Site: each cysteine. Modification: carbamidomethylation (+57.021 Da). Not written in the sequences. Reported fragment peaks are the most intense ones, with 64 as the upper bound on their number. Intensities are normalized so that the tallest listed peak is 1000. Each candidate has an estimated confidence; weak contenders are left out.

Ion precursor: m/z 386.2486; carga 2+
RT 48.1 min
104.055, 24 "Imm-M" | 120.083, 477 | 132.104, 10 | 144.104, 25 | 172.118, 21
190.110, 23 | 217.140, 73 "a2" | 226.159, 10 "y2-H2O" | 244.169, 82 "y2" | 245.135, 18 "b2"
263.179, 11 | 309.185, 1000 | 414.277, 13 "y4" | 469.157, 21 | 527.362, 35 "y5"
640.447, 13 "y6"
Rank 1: MLIGIPK
Confidence in the match: 90%
Molecular formula: C36H66N8O8S
Precursor error: +13.2 ppm
Matched intensity: 14%
Bonds covered: 4 of 6

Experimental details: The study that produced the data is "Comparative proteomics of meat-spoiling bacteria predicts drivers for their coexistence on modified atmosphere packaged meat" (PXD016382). Sample details: material: bacterial cells; medium: meat simulation medium; time: exponential growth phase. Proteolysis was carried out with trypsin. Acquisition: HCD on Q Exactive HF-X.